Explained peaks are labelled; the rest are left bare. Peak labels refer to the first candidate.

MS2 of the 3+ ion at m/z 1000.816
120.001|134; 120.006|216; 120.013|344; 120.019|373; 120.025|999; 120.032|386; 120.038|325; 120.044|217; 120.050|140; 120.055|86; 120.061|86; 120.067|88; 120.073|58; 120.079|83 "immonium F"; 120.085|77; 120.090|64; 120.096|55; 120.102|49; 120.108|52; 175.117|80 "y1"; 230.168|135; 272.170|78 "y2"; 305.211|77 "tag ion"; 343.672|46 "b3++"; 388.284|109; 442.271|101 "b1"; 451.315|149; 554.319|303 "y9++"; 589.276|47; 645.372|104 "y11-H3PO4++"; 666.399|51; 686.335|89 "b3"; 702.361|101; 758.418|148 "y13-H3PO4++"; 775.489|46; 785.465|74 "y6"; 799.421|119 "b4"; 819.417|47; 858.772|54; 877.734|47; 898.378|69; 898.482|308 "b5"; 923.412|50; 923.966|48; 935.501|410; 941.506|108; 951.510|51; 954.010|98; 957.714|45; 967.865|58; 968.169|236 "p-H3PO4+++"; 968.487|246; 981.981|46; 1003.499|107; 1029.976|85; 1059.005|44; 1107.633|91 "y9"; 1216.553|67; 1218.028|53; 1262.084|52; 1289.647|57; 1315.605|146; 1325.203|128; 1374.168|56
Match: (+304.21)-HEDLVPPAGS(+79.97)PELS(+79.97)PPQPLFRPR, 90%
Modifications: a TMTpro tag on the N-terminus, phosphorylation on S10 and phosphorylation on S14; Calculated monoisotopic mass: 2999.4632 Da; Matched intensity: 23%; Protein match: Histone-lysine N-methyltransferase SETD1B (SETD1B, Q9UPS6); Position in protein: 1650-1672

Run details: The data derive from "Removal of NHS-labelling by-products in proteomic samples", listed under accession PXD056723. Species listed for the study: Homo sapiens and Bos taurus. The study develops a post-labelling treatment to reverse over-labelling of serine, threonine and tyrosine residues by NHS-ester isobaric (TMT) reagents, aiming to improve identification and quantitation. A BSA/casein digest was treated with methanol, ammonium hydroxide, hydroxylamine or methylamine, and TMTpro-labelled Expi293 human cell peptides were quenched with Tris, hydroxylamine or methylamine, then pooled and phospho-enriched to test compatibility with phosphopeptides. Sample details: strain: Expi293; material: cell line tryptic peptides; treatment: pooled quench conditions; extract: phosphopeptide enriched (Zr IMAC); pooled channels: Tris, hydroxylamine, methylamine quench. Protease for the digest: trypsin. The measurements used Orbitrap Ascend as the mass spectrometer and HCD for fragmentation.